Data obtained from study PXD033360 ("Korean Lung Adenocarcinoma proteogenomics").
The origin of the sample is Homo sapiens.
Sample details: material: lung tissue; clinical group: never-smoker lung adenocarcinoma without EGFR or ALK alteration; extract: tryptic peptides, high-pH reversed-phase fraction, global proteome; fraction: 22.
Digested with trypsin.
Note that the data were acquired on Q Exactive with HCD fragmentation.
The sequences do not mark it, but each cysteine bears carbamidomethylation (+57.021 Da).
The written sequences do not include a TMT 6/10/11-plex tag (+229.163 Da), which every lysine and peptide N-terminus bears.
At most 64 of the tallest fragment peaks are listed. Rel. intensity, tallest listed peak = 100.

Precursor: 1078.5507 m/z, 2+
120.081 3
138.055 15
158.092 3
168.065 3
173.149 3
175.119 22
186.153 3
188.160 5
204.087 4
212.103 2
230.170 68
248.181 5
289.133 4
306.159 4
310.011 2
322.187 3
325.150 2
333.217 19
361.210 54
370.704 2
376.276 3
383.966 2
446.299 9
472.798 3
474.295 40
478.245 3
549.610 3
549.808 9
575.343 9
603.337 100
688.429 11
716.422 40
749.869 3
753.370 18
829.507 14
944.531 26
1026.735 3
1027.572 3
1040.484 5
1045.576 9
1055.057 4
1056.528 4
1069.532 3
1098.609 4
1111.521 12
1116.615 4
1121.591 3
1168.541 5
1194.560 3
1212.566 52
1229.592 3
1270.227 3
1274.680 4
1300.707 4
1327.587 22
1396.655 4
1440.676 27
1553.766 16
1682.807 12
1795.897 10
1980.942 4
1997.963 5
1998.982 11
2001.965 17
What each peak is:
175.119	y1 +R
306.159	y2 +M
478.245	y4 +TA
753.370	y6 +QF
1040.484	y9 +GTE
1111.521	y10 +A
1212.566	y11 +T
1327.587	y12 +D
1440.676	y13 +L
1553.766	y14 +I
1682.807	y15 +E
1795.897	y16 +L
361.210	b1 +M
474.295	b2 +L
603.337	b3 +E
716.422	b4 +I
829.507	b5 +L
944.531	b6 +D
1045.576	b7 +T
1116.615	b8 +A
1274.680	b10 +GT
158.092	y1-NH3
289.133	y2-NH3
1194.560	y11-H2O
1027.572	b7-H2O
1098.609	b8-H2O
333.217	a1
446.299	a2
575.343	a3
688.429	a4
120.081	immonium F
230.170	whole tag
Potential peptides:
1. MLEILDTAGTEQFTAMR	secure, 99%
Mods: only the fixed ones
Molecular formula: C90[13C]4H155N22[15N]O30S2
Precursor error: +0.6 ppm
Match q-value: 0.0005
Specificity: one end was not made by the enzyme
Residues whose order the peaks leave open: G9-T10, Q12-F13, T14-A15